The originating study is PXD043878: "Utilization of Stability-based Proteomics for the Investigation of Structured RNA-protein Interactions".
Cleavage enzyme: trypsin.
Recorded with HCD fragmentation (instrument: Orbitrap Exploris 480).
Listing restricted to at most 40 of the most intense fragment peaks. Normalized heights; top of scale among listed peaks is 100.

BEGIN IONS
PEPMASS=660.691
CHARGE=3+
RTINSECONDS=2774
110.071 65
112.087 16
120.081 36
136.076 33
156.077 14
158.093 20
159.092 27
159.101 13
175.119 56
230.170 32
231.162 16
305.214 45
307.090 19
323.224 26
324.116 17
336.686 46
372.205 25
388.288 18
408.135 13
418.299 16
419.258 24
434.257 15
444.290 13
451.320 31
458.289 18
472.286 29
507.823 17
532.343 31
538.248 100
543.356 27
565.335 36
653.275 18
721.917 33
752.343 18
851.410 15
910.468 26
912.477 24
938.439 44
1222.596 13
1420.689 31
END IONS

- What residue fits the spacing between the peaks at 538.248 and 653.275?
  The spacing of 115.027 matches aspartate (D), whose residue mass is 115.027.

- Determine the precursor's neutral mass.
  Mass (neutral) 1979.051 Da, computed as (m/z − 1.00728) × 3.

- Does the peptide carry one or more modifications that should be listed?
  Yes; a TMTpro tag on the N-terminus and methylthio (MMTS) blocking on C14.

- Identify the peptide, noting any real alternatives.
  1. [TMTpro]-RVPTANVSVVDLTC[Methylthio]R - 0.99

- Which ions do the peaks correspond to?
  imm. R-NH3 = 112.087, y1-NH3+ = 158.093, y1+ = 175.119, b1++ = 231.162, intact tag = 305.214, y2-NH3+ = 307.090, y2+ = 324.116, y3-NH3+ = 408.135, b6++ = 472.286, y4+ = 538.248, b2-NH3+ = 543.356, b8++ = 565.335, y5+ = 653.275, b11++ = 721.917, y6+ = 752.343, y7+ = 851.410, y8+ = 938.439, y11+ = 1222.596, y13+ = 1420.689

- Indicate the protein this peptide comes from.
  Glyceraldehyde-3-phosphate dehydrogenase (GAPDH, P04406), residues 234 to 248.